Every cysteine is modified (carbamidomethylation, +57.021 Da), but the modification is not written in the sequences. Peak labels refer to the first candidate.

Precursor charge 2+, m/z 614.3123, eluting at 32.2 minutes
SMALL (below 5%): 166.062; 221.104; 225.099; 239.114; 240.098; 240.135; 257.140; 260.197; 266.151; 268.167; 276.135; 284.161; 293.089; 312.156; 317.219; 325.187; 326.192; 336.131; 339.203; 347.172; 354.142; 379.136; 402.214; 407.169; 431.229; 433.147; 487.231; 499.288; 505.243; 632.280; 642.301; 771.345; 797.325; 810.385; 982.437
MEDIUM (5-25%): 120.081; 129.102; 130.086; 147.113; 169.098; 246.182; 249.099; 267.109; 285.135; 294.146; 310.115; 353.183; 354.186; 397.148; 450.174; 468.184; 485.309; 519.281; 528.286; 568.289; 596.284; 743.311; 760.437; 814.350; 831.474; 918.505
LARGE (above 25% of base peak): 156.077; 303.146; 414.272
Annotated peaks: 147.113 y1 +K, 246.182 y2 +V, 317.219 y3 +A, 414.272 y4 +P, 485.309 y5 +A, 760.437 y7 +FQ, 831.474 y8 +A, 918.505 y9 +S, 528.286 y10^2 +H, 310.115 b2 +[Carbamyl]-EH, 397.148 b3 +S, 468.184 b4 +A, 743.311 b6 +FQ, 814.350 b7 +A, 982.437 b9 +PA, 129.102 y1-18, 130.086 y1-17, 519.281 y10-18^2, 379.136 b3-18, 450.174 b4-18, 797.325 b7-17, 240.135 internal APA, 268.167 internal PAV, 339.203 internal APAV, 347.172 internal AFQ, 120.081 imm. F
Best candidate: [Carbamyl]-EHSAFQAPAVK
How sure: 99%
Elemental formula: C54H82N16O17 | Calculated monoisotopic mass: 1226.6044 Da | Precursor error: +4.6 ppm | Bonds covered: 9 of 10 | Order taken from the database: F5-Q6

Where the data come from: The sample was sourced from Homo sapiens. Recorded for this sample: clinical group: histologically normal; time: adult; material: CD4+ T cells; extract: basic reversed-phase peptide fractionation; method: basic reversed-phase fractionation, LTQ Orbitrap Elite; fraction: 17. Proteins were subjected to digestion with trypsin. Spectra were acquired by HCD fragmentation.